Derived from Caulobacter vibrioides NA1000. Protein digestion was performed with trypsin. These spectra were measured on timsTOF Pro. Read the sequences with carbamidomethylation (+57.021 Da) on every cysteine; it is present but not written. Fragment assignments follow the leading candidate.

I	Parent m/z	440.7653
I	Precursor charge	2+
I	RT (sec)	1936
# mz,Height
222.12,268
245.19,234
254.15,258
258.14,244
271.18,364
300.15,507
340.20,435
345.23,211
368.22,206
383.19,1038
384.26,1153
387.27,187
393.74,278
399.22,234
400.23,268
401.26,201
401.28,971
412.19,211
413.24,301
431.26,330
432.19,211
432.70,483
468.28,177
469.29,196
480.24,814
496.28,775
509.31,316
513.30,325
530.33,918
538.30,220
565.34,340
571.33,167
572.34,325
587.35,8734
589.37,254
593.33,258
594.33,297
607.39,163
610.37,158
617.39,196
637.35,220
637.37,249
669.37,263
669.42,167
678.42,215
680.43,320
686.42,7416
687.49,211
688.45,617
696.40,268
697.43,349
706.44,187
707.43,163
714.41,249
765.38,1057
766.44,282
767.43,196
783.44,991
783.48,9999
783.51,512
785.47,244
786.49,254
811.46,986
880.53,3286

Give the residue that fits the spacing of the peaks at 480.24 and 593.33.
Between the peaks lies a gap of 113.09, matching leucine or isoleucine (L/I), for which the residue mass is 113.08.

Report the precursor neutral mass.
Taking the proton mass 1.00728 off the m/z and then multiplying by 2 gives 879.516 Da.

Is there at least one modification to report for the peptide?
No.

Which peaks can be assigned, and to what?
y3+ +LLR = 401.28; y4+ +E = 530.33; y5+ +G = 587.35; y6+ +V = 686.42; y7+ +P = 783.48; b5+ = 480.24; b6+ +L = 593.33; y2-NH3+ = 271.18; y3-NH3+ = 384.26; y4-NH3+ = 513.30; y7-NH3+ = 766.44; internal GEL = 300.15; internal PVGE = 383.19; internal VGEL = 399.22; internal GELL = 413.24; internal PVGEL = 496.28

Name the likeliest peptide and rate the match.
PPVGELLR, very high, 99%

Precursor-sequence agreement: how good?
Since the calculated m/z is 440.7662, the error works out to -2.0 ppm.

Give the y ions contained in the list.
y3, y4, y5, y6 and y7.

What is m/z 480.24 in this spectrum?
m/z 480.24, ion b5+, the first 5 residues (PPVGE), charge 1+.

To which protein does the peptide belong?
Hot dog superfamily protein (CCNA_00216, A0A0H3C5E6), residues 80 to 87.